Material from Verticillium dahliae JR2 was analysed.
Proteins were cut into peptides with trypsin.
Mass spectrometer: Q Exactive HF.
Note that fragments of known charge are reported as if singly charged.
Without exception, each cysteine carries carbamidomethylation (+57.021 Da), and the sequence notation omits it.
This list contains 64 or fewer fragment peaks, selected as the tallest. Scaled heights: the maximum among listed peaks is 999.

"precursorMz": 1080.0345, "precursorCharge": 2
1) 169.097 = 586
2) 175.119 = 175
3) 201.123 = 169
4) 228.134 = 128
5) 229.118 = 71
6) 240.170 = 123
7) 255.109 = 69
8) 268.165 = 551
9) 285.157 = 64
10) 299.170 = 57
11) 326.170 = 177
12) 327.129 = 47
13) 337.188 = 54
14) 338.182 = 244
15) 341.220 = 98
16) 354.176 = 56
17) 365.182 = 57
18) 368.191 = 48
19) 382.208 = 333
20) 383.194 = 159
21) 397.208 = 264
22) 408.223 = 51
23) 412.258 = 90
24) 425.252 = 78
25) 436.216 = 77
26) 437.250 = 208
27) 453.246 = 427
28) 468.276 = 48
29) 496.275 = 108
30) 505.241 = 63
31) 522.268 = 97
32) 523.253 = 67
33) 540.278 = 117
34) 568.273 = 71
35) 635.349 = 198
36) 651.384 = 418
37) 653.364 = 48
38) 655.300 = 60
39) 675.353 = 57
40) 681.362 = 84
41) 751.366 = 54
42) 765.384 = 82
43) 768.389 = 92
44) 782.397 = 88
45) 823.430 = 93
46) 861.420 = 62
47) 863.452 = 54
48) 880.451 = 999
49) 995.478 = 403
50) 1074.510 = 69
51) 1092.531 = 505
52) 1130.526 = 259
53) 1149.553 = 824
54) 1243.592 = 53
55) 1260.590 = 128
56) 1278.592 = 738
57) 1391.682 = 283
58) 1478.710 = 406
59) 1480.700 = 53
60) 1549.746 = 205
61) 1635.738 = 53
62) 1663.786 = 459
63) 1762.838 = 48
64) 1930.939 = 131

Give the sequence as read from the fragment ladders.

In neutral form, the 2+ precursor at m/z 1080.0345 has a mass of 2158.054 Da.

From the C-terminus, the y series, with water plus one proton (19.018) as its origin:
y1 175.119: +156.101 = R
y2 338.182: +163.063 = Y
y3 437.250: +99.068 = V
y5 651.384: +214.134 = maybe L/I + T; order not shown
y7 823.430: +172.046 = maybe D + G; order not shown
y8 880.451: +57.021 = G
y9 995.478: +115.027 = perhaps D
y10 1092.531: +97.053 = P
y11 1149.553: +57.022 = G
y12 1278.592: +129.039 = E
y13 1391.682: +113.090 = L/I
y14 1478.710: +87.028 = S
y15 1549.746: +71.036 = A
y16 1663.786: +114.040 = N
y(n) 1930.939: +267.153 = an unassigned stretch
Delta mass, final y ion to intact peptide (MH+): 228.12 = maybe D + L/I, or E + V; order not shown

Here is the b series, read from the N-terminus and starting from a proton (1.007):
b2 229.118: +228.111 = maybe D + L/I, or E + V, or M + P; order not shown
b3 326.170: +97.052 = P
b4 397.208: +71.038 = A
b5 496.275: +99.067 = V
b7 681.362: +185.087 = maybe A + N, or G + Q; order not shown
b8 768.389: +87.027 = S

These singly charged ions give only part of the sequence: <228.111>PAVNASLEGP<115.027>G<172.046><214.134>VYR. Read L as L or I.

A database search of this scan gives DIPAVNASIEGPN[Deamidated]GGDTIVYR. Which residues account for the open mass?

228.111 Da is DI, whose residues add up to 228.111.
115.027 Da is N[Deamidated], whose residues add up to 115.027.
172.046 Da is GD, whose residues add up to 172.048.
214.134 Da is TI, whose residues add up to 214.132.
Total: 2158.054 Da calculated, 2158.054 Da from the precursor.

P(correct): 99%
Explained peaks:
internal-PA: 169.097
y1: 175.119
a2: 201.123
b2: 229.118
internal-PAV: 268.165
internal-AVN: 285.157
b3: 326.170
internal-GPN[Deamidated]G: 327.129
y2: 338.182
internal-PAVN: 382.208
b4: 397.208
y3: 437.250
internal-PAVNA: 453.246
b5: 496.275
internal-PAVNAS: 540.278
y5: 651.384
a7: 653.364
b7: 681.362
b8-NH3: 751.366
b8: 768.389
y7: 823.430
y8: 880.451
y9: 995.478
y10-H2O: 1074.510
y10: 1092.531
y11: 1149.553
y12-H2O: 1260.590
y12: 1278.592
y13: 1391.682
y14: 1478.710
y15: 1549.746
y16: 1663.786
y19: 1930.939